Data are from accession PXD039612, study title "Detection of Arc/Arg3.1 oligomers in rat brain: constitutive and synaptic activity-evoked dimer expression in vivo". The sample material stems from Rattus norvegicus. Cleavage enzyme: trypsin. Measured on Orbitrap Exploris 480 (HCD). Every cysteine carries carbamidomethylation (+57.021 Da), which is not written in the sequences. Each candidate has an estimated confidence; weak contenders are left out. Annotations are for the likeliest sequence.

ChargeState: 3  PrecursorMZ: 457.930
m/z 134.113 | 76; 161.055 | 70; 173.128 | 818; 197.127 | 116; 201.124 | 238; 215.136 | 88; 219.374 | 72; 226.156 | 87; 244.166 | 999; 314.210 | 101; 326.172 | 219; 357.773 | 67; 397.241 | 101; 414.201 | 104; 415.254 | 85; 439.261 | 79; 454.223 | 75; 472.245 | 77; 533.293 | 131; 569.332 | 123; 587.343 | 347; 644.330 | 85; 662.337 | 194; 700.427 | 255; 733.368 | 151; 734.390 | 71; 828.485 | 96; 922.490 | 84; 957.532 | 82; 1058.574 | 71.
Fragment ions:
y2 +PK	244.166
y5 +ETI	587.343
y6 +L	700.427
y7 +Q	828.485
y8 +E	957.532
y9 +T	1058.574
b2 +SI	201.124
b3 +L	314.210
b4 +T	415.254
y2-H2O	226.156
y5-H2O	569.332
b4-H2O	397.241
a2	173.128
internal LTEQ	472.245
Peptide candidates:
- SILTEQLETIPK [99%]
Modified residues: none
Formula: C61H106N14O21
Calculated mass: 1370.7657 Da
Intensity explained: 67%
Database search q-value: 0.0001
Protein match: Microtubule-associated protein 2 (Map2, P15146)
Observed mass: 1370.768 Da